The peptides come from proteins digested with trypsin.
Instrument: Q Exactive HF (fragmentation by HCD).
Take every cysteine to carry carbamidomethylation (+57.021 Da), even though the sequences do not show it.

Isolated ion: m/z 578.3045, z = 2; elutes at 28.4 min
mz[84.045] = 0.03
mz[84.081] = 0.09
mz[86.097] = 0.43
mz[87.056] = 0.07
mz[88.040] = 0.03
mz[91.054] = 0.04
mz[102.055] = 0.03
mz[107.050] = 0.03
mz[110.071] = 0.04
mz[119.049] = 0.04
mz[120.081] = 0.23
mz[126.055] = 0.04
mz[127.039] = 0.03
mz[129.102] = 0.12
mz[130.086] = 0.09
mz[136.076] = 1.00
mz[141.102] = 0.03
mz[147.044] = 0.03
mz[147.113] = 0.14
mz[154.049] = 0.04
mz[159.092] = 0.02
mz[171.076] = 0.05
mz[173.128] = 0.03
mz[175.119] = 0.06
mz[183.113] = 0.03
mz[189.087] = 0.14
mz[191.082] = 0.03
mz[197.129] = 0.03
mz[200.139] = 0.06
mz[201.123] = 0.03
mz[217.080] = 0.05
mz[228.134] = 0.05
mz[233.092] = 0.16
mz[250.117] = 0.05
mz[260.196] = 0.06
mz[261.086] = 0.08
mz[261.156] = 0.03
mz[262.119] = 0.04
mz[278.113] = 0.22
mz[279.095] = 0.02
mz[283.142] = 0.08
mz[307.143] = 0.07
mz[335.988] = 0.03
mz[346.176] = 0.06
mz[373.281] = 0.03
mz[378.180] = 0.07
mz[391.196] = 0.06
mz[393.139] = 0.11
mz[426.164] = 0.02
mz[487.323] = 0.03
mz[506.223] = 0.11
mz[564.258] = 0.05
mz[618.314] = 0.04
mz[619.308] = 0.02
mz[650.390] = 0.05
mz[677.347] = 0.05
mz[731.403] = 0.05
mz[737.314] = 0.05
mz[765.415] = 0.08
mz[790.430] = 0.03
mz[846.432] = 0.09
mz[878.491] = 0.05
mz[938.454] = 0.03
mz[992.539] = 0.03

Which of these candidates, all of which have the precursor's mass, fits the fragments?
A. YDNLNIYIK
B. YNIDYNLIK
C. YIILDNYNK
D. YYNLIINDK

Which one? B, YNIDYNLIK. b and y ions matched: 7 for A, 11 for B, 3 for C and 2 for D.

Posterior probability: 99%
Fragment assignments: 147.113 is y(1); 260.196 is y(2); 373.281 is y(3); 487.323 is y(4); 650.390 is y(5); 765.415 is y(6); 878.491 is y(7); 992.539 is y(8); 278.113 is b(2); 391.196 is b(3); 506.223 is b(4); 129.102 is y(1)-H2O; 130.086 is y(1)-NH3; 261.086 is b(2)-NH3; 250.117 is a(2); 200.139 is internal-NI-CO; 228.134 is internal-NI; 279.095 is internal-DY; 393.139 is internal-DYN; 84.081 is K-NH3 immonium; 86.097 is L/I immonium; 87.056 is N immonium; 88.040 is D immonium; 136.076 is Y immonium